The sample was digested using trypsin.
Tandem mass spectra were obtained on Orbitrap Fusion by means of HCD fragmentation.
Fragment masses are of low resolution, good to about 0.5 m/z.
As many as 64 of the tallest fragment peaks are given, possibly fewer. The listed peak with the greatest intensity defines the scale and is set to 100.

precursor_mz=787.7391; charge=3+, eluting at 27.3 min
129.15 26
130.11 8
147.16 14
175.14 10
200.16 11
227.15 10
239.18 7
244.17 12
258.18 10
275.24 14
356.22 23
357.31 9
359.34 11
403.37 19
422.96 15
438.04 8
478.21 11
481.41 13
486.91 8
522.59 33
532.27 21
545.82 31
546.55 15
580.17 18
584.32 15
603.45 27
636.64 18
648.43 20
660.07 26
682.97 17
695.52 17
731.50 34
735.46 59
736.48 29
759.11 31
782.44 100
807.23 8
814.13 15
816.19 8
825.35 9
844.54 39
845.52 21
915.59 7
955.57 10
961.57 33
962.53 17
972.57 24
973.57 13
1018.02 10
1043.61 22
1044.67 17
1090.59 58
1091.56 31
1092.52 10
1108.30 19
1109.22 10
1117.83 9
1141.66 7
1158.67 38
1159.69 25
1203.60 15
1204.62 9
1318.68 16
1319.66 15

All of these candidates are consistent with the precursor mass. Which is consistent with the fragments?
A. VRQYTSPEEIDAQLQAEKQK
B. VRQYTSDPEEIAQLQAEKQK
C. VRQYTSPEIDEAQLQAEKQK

A fits best. Counting the matched b and y ions gives 30 for A, 22 for B and 24 for C.

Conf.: 0.99
Fragment ions:
- 735.46: b_6
- 1090.59: b_9
- 844.54: y_7
- 1158.67: y_10
- 731.50: y_6
- 961.57: b_8
- 522.59: y_9++
- 759.11: b_13++
- 1091.56: b_9 13C
- 545.82: b_9++
- 736.48: b_6 13C
- 603.45: y_5
- 660.07: b_11++ or y_17+++
- 1159.69: y_10 13C
- 972.57: y_8
- 356.22: a_3
- 1043.61: y_9
- 532.27: y_4
- 845.52: y_7 13C
- 648.43: b_5
- 403.37: y_3
- 1108.30: b_19++
- 636.64: y_11++
- 580.17: y_10++
- 962.53: b_8 13C
- 695.52: b_12++
- 1044.67: y_9 13C
- 1318.68: b_11
- 1319.66: b_11 13C
- 1203.60: b_10
- 422.96: y_7++
- 814.13: y_14++
- 275.24: y_2
- 147.16: y_1
- 973.57: y_8 13C
- 481.41: b_8++
- 955.57: y_8-NH3
- 258.18: y_2-NH3
- 1204.62: b_10 13C
- 486.91: y_8++
- 816.19: b_14++
- 807.23: b_14-H2O++
- 915.59: b_16++
- 239.18: b_2-NH3
- 1141.66: y_10-NH3